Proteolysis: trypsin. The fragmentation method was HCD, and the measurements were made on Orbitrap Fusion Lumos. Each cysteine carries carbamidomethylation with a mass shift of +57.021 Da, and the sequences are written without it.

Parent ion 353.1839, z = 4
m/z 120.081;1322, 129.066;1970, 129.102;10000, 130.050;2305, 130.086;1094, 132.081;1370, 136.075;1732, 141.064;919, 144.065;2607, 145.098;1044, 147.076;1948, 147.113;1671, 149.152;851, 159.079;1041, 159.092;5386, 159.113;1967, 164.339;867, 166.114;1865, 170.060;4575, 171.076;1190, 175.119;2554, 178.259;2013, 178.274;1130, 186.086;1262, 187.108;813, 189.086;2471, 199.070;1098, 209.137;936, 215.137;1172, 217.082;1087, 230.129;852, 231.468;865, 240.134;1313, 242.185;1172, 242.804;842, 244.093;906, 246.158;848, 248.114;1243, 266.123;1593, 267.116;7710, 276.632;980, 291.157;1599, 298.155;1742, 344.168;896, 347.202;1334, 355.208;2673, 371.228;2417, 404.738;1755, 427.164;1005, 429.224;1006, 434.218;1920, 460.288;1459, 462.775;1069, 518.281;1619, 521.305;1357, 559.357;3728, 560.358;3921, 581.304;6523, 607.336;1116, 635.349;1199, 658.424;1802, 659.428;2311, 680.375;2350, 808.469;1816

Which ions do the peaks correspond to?
b2 = 129.07, y1-H2O = 129.10, y1-NH3 = 130.09, y1 = 147.11, immonium W = 159.09, b3 = 244.09, y5++ = 291.16, y3 = 355.21, y7++ = 404.74, y5 = 581.30, y6 = 680.38, y7 = 808.47

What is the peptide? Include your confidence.
GADTAWKVPEHAK 99%
Another precursor seems to contribute: MGAHVVLTAR/3 at m/z 352.20, with y1 = 175.12, y2 = 246.16, y3 = 347.20, y4 = 460.29, y5 = 559.36, y6 = 658.42